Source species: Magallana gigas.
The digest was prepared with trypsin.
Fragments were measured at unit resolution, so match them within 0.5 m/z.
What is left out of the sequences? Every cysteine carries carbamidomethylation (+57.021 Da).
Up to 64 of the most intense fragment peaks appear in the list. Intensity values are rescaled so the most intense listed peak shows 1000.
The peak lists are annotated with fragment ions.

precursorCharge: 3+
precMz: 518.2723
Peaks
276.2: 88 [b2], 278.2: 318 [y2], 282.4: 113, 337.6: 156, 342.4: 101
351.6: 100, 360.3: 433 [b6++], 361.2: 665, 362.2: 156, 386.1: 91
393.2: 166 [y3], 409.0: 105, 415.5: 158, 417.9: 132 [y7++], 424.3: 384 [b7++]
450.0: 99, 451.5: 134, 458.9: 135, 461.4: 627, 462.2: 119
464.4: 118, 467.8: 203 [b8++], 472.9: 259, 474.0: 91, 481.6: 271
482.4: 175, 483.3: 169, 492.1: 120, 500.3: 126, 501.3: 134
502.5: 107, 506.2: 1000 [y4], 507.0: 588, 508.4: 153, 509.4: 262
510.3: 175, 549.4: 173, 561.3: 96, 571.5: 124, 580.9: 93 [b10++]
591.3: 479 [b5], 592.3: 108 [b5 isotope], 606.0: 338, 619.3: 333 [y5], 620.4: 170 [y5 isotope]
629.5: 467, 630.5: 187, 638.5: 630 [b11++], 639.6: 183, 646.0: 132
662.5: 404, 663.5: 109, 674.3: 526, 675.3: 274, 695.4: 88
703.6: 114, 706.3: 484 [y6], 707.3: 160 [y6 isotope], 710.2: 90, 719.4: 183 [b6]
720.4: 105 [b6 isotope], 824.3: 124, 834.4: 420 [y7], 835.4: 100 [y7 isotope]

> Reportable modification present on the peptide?
No, none.

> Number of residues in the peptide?
It has 13 residues.

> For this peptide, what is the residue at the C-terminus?
Lysine, i.e. K.

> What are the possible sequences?
FKDSIQQSLLDMK, 99%

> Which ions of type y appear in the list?
y2, y3, y4, y5, y6 and y7.

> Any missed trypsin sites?
1 altogether: after K2.

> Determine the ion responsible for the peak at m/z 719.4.
At m/z 719.4: b6, corresponding to the first 6 residues (FKDSIQ), charge 1+.

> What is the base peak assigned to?
It is y4 at m/z 506.2: the last 4 residues (LDMK), charge 1+.